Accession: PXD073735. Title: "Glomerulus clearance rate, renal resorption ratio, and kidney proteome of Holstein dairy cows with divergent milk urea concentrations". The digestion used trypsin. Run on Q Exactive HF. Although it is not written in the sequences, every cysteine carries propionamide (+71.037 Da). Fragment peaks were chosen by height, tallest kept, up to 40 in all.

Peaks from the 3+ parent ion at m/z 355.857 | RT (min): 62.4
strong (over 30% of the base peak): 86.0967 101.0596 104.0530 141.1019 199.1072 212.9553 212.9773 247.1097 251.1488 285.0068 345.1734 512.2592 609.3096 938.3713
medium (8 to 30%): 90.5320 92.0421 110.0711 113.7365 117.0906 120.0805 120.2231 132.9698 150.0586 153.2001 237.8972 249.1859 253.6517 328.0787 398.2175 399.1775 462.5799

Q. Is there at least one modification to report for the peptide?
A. Negative.

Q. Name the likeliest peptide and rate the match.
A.
1. IHFNPPLPM	99%

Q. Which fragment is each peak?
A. 86.0967 = imm. L/I, 512.2592 = b4, 609.3096 = b5, 345.1734 = b6-NH3++, 104.0530 = imm. M, 251.1488 = b2, 247.1097 = y2, 110.0711 = imm. H, 120.0805 = imm. F, 150.0586 = y1, 398.2175 = b3, 399.1775 = int(HFN)

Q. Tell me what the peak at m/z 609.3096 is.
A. The peak at m/z 609.3096 comes from b5, that is, the first 5 residues (IHFNP), charge 1+.

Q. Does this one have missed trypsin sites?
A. Missed cleavages: none.

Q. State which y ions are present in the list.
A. y1 and y2.

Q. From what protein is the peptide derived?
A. Amine oxidase [flavin-containing] B (MAOB, P56560), residues 272 to 280.